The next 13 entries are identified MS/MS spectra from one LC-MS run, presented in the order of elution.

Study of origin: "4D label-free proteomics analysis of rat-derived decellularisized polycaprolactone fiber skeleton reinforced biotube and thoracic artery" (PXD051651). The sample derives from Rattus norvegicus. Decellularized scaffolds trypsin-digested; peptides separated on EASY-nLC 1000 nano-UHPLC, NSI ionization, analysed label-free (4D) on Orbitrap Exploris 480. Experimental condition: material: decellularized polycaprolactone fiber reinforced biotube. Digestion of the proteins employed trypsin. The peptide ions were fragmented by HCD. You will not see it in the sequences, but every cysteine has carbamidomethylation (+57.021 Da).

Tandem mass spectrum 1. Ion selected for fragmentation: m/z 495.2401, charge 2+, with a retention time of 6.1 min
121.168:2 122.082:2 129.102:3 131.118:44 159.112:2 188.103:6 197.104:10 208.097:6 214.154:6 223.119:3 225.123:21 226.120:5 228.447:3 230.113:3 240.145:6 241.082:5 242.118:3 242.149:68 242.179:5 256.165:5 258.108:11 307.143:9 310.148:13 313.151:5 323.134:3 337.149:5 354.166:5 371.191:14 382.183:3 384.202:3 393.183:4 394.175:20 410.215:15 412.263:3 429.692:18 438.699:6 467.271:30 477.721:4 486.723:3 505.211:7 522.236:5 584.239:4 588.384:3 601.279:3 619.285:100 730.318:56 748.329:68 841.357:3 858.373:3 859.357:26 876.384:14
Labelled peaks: 307.143 -> y2+ +CK | 394.175 -> y3+ +S | 522.236 -> y4+ +Q | 619.285 -> y5+ +P | 310.148 -> y5++ | 748.329 -> y6+ +E | 876.384 -> y7+ +Q | 438.699 -> y7++ | 242.149 -> b2+ +LQ | 371.191 -> b3+ +E | 129.102 -> y1-H2O+ | 505.211 -> y4-NH3+ | 601.279 -> y5-H2O+ | 730.318 -> y6-H2O+ | 858.373 -> y7-H2O+ | 859.357 -> y7-NH3+ | 429.692 -> y7-H2O++ | 225.123 -> b2-NH3+ | 354.166 -> b3-NH3+ | 214.154 -> a2+ | 486.723 -> p-NH3++ | 226.120 -> internal-PQ | 230.113 -> internal-QE-CO | 258.108 -> internal-QE | 313.151 -> internal-PQS
Peptide: LQEPQSCK (0.99)

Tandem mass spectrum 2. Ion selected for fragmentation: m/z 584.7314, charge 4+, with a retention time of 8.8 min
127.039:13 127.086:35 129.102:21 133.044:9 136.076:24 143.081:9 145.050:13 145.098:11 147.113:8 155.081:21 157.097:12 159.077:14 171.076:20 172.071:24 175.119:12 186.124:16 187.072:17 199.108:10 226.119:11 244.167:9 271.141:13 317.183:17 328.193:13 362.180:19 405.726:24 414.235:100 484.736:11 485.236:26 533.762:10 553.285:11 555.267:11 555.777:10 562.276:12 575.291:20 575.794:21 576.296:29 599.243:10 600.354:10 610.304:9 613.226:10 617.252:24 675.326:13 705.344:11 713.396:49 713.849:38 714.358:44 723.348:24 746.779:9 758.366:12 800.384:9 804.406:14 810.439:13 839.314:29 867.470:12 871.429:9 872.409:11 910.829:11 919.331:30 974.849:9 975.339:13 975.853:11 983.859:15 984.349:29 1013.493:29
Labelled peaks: 147.113 -> y1+ +K | 746.779 -> y11++ | 839.314 -> y14++ +GAG | 919.331 -> y15++ +C | 613.226 -> y15+++ | 983.859 -> y16++ +E | 157.097 -> b2+ +VG | 271.141 -> b3+ +N | 910.829 -> y15-NH3++ | 974.849 -> y16-H2O++ | 975.339 -> y16-NH3++ | 129.102 -> a2+ | 133.044 -> imm. C(cam)
Peptide: VGNVECGAGHFCHDNQSCCK (0.90)

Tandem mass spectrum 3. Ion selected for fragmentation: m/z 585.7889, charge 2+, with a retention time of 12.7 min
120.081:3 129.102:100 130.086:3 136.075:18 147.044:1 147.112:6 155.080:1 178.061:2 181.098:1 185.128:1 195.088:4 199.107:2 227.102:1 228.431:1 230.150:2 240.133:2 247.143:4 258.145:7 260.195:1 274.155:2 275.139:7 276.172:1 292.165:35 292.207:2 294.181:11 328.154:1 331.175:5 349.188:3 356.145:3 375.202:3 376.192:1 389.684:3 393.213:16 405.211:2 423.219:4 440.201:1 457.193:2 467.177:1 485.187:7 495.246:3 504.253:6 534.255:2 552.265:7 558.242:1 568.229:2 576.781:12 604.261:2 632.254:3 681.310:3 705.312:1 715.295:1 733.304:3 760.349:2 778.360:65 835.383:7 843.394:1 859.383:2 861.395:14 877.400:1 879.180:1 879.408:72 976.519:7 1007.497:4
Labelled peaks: 147.112 -> y1+ +K | 294.181 -> y2+ +F | 423.219 -> y3+ +E | 552.265 -> y4+ +E | 681.310 -> y5+ +E | 778.360 -> y6+ +P | 389.684 -> y6++ | 879.408 -> y7+ +T | 440.201 -> y7++ | 1007.497 -> y8+ +K | 504.253 -> y8++ | 292.165 -> b2+ +YK | 393.213 -> b3+ +T | 877.400 -> b7+ | 129.102 -> y1-H2O+ | 130.086 -> y1-NH3+ | 276.172 -> y2-H2O+ | 405.211 -> y3-H2O+ | 534.255 -> y4-H2O+ | 760.349 -> y6-H2O+ | 861.395 -> y7-H2O+ | 495.246 -> y8-H2O++ | 274.155 -> b2-H2O+ | 275.139 -> b2-NH3+ | 375.202 -> b3-H2O+ | 376.192 -> b3-NH3+ | 859.383 -> b7-H2O+ | 576.781 -> p-H2O++ | 181.098 -> internal-TP-H2O | 199.107 -> internal-TP | 227.102 -> internal-PE | 230.150 -> internal-KT | 356.145 -> internal-PEE | 457.193 -> internal-TPEE | 485.187 -> internal-PEEE | 632.254 -> internal-PEEEF | 120.081 -> imm. F | 136.075 -> imm. Y
Peptide: YKTPEEEFK (0.99)

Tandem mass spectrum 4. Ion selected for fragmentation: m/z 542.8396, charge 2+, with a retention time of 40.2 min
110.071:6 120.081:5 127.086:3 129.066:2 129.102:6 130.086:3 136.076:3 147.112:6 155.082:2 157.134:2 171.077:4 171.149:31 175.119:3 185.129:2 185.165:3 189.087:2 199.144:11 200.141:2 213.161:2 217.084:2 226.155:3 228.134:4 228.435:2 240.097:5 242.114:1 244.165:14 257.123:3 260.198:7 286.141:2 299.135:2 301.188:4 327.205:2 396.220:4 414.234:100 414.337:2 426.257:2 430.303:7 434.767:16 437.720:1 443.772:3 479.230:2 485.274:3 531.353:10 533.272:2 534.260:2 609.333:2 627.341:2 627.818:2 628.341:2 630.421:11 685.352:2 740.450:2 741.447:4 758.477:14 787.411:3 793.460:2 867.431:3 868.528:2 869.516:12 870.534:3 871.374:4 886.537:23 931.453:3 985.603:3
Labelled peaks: 147.112 -> y1+ +K | 260.198 -> y2+ +L | 430.303 -> y4+ +GI | 531.353 -> y5+ +T | 630.421 -> y6+ +V | 758.477 -> y7+ +Q | 886.537 -> y8+ +Q | 443.772 -> y8++ | 985.603 -> y9+ +V | 199.144 -> b2+ +VV | 327.205 -> b3+ +Q | 129.102 -> y1-H2O+ | 130.086 -> y1-NH3+ | 741.447 -> y7-NH3+ | 868.528 -> y8-H2O+ | 869.516 -> y8-NH3+ | 434.767 -> y8-H2O++ | 171.149 -> a2+ | 200.141 -> internal-VQ-CO | 228.134 -> internal-VQ | 257.123 -> internal-QQ
Peptide: VVQQVTGILK (0.99)

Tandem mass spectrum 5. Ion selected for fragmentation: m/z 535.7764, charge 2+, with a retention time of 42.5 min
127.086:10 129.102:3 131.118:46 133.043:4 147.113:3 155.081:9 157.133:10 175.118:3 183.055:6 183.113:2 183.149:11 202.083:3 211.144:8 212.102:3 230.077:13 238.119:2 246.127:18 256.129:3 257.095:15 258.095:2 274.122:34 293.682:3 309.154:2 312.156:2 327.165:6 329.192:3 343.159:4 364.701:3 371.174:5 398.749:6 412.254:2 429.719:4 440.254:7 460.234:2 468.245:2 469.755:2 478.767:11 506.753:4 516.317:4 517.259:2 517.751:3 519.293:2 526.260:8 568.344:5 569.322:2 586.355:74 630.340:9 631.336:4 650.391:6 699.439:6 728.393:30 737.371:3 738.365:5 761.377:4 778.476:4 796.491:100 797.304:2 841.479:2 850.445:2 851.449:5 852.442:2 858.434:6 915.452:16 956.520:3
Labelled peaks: 175.118 -> y1+ +R | 516.317 -> y4+ +LEV | 631.336 -> y5+ +D | 728.393 -> y6+ +P | 364.701 -> y6++ | 841.479 -> y7+ +I | 956.520 -> y8+ +D | 230.077 -> b2+ +ND | 343.159 -> b3+ +I | 469.755 -> y8-H2O++ | 202.083 -> a2+
Peptide: NDIPDLEVR (0.90)
Likely also present: ICPLPGTALK [z=2] - 147.113 -> y1+ | 274.122 -> b2+ | 371.174 -> b3+ | 586.355 -> y6+ | 699.439 -> y7+ | 796.491 -> y8+

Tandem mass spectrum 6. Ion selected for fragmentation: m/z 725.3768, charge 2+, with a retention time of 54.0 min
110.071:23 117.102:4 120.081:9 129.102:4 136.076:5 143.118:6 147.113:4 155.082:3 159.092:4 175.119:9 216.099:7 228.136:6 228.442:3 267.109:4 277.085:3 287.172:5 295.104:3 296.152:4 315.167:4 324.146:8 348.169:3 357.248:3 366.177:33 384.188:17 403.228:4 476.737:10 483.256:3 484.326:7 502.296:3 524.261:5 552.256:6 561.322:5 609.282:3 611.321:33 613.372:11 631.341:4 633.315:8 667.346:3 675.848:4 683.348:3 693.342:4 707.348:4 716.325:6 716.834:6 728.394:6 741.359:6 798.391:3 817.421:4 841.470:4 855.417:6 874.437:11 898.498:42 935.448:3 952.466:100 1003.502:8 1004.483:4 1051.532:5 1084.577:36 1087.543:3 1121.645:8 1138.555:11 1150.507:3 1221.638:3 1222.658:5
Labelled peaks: 175.119 -> y1+ +R | 484.326 -> y4+ +PVL | 613.372 -> y5+ +E | 728.394 -> y6+ +D | 841.470 -> y7+ +L | 898.498 -> y8+ +G | 1084.577 -> y9+ +W | 1221.638 -> y10+ +H | 611.321 -> y10++ | 675.848 -> y11++ +E | 366.177 -> b3+ +VEH | 552.256 -> b4+ +W | 609.282 -> b5+ +G | 348.169 -> b3-H2O+ | 524.261 -> a4+ | 110.071 -> imm. H | 159.092 -> imm. W
Peptide: VEHWGLDEPVLR (0.99)

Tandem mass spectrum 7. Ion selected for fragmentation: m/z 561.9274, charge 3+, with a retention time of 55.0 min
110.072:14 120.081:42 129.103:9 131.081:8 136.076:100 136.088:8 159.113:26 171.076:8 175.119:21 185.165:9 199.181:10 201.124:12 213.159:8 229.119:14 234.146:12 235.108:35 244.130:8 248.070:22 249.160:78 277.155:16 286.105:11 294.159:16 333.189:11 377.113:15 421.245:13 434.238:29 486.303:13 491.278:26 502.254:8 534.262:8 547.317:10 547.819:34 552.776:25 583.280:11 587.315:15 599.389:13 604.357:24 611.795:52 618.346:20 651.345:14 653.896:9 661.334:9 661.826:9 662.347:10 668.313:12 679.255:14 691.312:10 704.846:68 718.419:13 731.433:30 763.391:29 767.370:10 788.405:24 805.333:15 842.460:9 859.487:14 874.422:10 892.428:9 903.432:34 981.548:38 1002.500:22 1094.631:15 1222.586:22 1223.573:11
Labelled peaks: 175.119 -> y1+ +R | 333.189 -> y3+ +AS | 434.238 -> y4+ +T | 547.317 -> y5+ +L | 662.347 -> y6+ +D | 763.391 -> y7+ +T | 892.428 -> y8+ +E | 679.255 -> b5+ | 874.422 -> y8-H2O+ | 120.081 -> imm. F
Peptide: FNCEQLETDLTASR (0.90)
Likely also present: SCEVIIGSTHILTPR [z=3] - 248.070 -> b2+ | 377.113 -> b3+ | 486.303 -> y4+ | 599.389 -> y5+ | 981.548 -> y9+ | 1094.631 -> y10+

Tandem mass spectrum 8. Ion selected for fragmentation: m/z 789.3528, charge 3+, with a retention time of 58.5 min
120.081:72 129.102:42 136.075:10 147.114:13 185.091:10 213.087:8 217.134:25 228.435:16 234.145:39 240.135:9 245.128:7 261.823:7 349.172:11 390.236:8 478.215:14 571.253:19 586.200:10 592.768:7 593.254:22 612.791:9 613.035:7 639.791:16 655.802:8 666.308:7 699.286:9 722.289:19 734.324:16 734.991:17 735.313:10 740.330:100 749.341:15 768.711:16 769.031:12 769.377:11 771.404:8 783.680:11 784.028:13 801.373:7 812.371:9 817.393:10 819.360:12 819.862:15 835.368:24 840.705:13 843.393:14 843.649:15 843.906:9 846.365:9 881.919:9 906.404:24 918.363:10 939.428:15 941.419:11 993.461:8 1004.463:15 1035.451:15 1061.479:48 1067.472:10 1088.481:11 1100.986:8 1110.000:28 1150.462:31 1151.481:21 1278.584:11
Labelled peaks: 147.114 -> y1+ +K | 234.145 -> y2+ +S | 349.172 -> y3+ +D | 478.215 -> y4+ +E | 722.289 -> y6+ +ED | 835.368 -> y7+ +L | 906.404 -> y8+ +A | 1035.451 -> y9+ +E | 1150.462 -> y10+ +D | 1278.584 -> y11+ +K | 639.791 -> y11++ | 817.393 -> y14++ +ILE | 881.919 -> y15++ +E | 939.428 -> y16++ +D | 1061.479 -> y18++ +DE | 1110.000 -> y19++ +P | 740.330 -> y19+++ | 245.128 -> b2+ +FP | 846.365 -> b7+ | 1088.481 -> b9+ +LE | 666.308 -> b11++ +KD | 129.102 -> y1-H2O+ | 1100.986 -> y19-H2O++ | 941.419 -> b8-H2O+ | 217.134 -> a2+ | 783.680 -> p-NH3+++ | 185.091 -> internal-PD-CO | 213.087 -> internal-PD | 586.200 -> internal-PDEDE | 699.286 -> internal-PDEDEI | 120.081 -> imm. F
Peptide: FPDEDEILEKDEALEDEDSK (0.99)

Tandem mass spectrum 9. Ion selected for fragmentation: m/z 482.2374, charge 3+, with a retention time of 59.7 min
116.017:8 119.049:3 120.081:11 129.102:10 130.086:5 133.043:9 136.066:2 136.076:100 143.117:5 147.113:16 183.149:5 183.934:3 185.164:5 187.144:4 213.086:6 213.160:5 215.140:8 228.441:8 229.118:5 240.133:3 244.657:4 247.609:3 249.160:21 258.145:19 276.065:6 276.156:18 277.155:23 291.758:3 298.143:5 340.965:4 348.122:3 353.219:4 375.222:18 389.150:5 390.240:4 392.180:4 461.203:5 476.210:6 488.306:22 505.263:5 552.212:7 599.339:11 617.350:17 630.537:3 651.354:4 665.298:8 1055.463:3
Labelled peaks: 147.113 -> y1+ +K | 276.156 -> y2+ +E | 375.222 -> y3+ +V | 488.306 -> y4+ +I | 244.657 -> y4++ | 617.350 -> y5+ +E | 1055.463 -> y8+ +DCY | 277.155 -> b2+ +IY | 390.240 -> b3+ +I | 505.263 -> b4+ +D | 665.298 -> b5+ +C | 129.102 -> y1-H2O+ | 130.086 -> y1-NH3+ | 258.145 -> y2-H2O+ | 599.339 -> y5-H2O+ | 249.160 -> a2+ | 185.164 -> internal-IV-CO | 213.160 -> internal-IV | 229.118 -> internal-ID | 276.065 -> internal-DC | 389.150 -> internal-IDC | 392.180 -> internal-YID | 552.212 -> internal-YIDC | 133.043 -> imm. C(cam) | 136.076 -> imm. Y
Peptide: IYIDCYEIVEK (0.99)

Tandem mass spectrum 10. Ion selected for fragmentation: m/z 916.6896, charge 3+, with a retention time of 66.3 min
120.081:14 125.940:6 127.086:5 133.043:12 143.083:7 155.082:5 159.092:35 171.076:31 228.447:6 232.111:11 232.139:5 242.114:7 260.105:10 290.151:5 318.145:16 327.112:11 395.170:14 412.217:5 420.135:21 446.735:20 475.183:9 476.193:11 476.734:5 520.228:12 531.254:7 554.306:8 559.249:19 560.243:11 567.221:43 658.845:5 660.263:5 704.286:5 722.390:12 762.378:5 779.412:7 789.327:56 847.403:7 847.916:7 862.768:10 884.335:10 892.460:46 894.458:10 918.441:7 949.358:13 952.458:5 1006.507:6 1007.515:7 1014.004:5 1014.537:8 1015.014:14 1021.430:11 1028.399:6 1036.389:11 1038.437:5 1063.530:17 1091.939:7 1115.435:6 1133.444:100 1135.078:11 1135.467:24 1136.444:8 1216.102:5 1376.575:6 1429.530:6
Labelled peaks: 232.139 -> y2+ +GR | 520.228 -> y4+ +CQ | 789.327 -> y7+ +PGD | 395.170 -> y7++ | 949.358 -> y8+ +C | 475.183 -> y8++ | 1036.389 -> y9+ +S | 1133.444 -> y10+ +P | 567.221 -> y10++ | 660.263 -> y11++ +W | 260.105 -> b2+ +CV | 420.135 -> b3+ +C | 884.335 -> b7+ | 1028.399 -> b9+ +SG | 1429.530 -> b13+ | 1115.435 -> y10-H2O+ | 133.043 -> a1+ | 232.111 -> a2+ | 127.086 -> internal-PG-CO | 155.082 -> internal-PG | 242.114 -> internal-SGP | 318.145 -> internal-PGY | 559.249 -> internal-PGYSGP | 120.081 -> imm. F | 159.092 -> imm. W
Peptide: CVCFPGYSGPSCGWPSCPGDCQGR (0.90)

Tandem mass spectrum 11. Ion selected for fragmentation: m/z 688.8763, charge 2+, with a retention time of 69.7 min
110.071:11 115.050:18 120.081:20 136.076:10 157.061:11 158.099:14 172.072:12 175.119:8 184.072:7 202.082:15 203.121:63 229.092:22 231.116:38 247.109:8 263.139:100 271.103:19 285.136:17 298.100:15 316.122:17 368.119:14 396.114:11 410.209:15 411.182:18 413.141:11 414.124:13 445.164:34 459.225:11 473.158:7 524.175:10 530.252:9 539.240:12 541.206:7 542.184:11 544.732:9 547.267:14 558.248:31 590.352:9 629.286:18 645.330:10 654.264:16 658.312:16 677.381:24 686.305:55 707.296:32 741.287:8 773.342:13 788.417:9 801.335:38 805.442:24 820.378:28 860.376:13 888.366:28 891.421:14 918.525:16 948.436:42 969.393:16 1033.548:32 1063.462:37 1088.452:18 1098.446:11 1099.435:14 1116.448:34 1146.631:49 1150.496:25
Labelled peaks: 590.352 -> y6+ | 677.381 -> y7+ +S | 805.442 -> y8+ +Q | 918.525 -> y9+ +L | 1033.548 -> y10+ +D | 1146.631 -> y11+ +L | 231.116 -> b2+ +MV | 459.225 -> b4+ +LD | 788.417 -> y8-NH3+ | 203.121 -> a2+
Peptide: MVLDLQSSVSGLK (0.99)

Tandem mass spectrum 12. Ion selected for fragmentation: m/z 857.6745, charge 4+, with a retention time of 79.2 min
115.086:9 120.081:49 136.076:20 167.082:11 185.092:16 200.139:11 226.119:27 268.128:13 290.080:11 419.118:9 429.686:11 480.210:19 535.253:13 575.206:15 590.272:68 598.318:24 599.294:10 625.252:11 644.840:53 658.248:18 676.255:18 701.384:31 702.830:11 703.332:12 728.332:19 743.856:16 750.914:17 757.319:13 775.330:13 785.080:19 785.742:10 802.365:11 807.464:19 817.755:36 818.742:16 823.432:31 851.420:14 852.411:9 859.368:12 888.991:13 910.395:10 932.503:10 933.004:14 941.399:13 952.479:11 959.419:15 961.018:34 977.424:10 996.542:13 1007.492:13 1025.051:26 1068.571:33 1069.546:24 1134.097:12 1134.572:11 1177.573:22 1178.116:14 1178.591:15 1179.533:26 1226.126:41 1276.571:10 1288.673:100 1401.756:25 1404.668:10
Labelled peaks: 1007.492 -> y8+ | 1288.673 -> y11+ +PAL | 644.840 -> y11++ | 1401.756 -> y12+ +L | 701.384 -> y12++ | 750.914 -> y13++ +V | 807.464 -> y14++ +L | 888.991 -> y15++ +Y | 932.503 -> y16++ +S | 961.018 -> y17++ +G | 996.542 -> y18++ +A | 1025.051 -> y19++ +G | 1068.571 -> y20++ +S | 1134.097 -> y21++ +M | 1226.126 -> y23++ +PS | 817.755 -> y23+++ | 851.420 -> y24+++ +T | 290.080 -> b2+ +CE | 419.118 -> b3+ +E | 575.206 -> b5+ +GV | 676.255 -> b6+ +T | 775.330 -> b7+ +V | 977.424 -> b9+ +TT | 658.248 -> b6-H2O+ | 757.319 -> b7-H2O+ | 959.419 -> b9-H2O+ | 167.082 -> internal-PS-H2O | 185.092 -> internal-PS | 598.318 -> internal-PALTNT | 136.076 -> imm. Y | 933.004 -> y16++ M+1
Peptide: CEEGVTVTTPSMSGAGSYLVLPALTNTHHELR (0.99)

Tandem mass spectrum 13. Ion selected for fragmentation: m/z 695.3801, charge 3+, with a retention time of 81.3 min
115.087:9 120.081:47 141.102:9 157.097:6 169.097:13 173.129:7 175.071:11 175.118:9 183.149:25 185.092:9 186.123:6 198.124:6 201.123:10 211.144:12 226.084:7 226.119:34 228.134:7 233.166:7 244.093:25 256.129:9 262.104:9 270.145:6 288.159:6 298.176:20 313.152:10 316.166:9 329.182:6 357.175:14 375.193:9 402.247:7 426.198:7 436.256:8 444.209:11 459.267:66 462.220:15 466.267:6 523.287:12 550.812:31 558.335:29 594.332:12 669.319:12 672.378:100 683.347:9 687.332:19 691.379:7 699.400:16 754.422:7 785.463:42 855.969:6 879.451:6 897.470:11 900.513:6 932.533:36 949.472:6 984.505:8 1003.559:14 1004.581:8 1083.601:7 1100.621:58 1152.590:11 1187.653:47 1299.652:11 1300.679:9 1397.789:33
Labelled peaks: 175.118 -> y1+ +R | 402.247 -> y3+ +NI | 459.267 -> y4+ +G | 558.335 -> y5+ +V | 672.378 -> y6+ +N | 785.463 -> y7+ +L | 932.533 -> y8+ +F | 1100.621 -> y10+ +PA | 550.812 -> y10++ | 1187.653 -> y11+ +S | 594.332 -> y11++ | 1397.789 -> y13+ +PI | 699.400 -> y13++ | 175.071 -> b2+ +SS | 262.104 -> b3+ +S | 462.220 -> b5+ +IS | 687.332 -> b7+ +PQ | 897.470 -> b9+ +PI | 984.505 -> b10+ +S | 1152.590 -> b12+ +PA | 1299.652 -> b13+ +F | 1083.601 -> y10-NH3+ | 754.422 -> y14-H2O++ | 244.093 -> b3-H2O+ | 357.175 -> b4-H2O+ | 444.209 -> b5-H2O+ | 669.319 -> b7-H2O+ | 879.451 -> b9-H2O+ | 141.102 -> internal-PA-CO | 157.097 -> internal-VG | 169.097 -> internal-PA | 173.129 -> internal-SI-CO | 183.149 -> internal-PI-CO | 185.092 -> internal-SP | 198.124 -> internal-PQ-CO | 201.123 -> internal-SI | 211.144 -> internal-PI | 226.119 -> internal-PQ | 228.134 -> internal-LN | 256.129 -> internal-SPA | 298.176 -> internal-ISP | 313.152 -> internal-SPQ | 316.166 -> internal-PAF | 436.256 -> internal-PQPI | 466.267 -> internal-PISPA | 523.287 -> internal-PQPIS | 120.081 -> imm. F
Peptide: SSSISPQPISPAFLNVGNIR (0.90)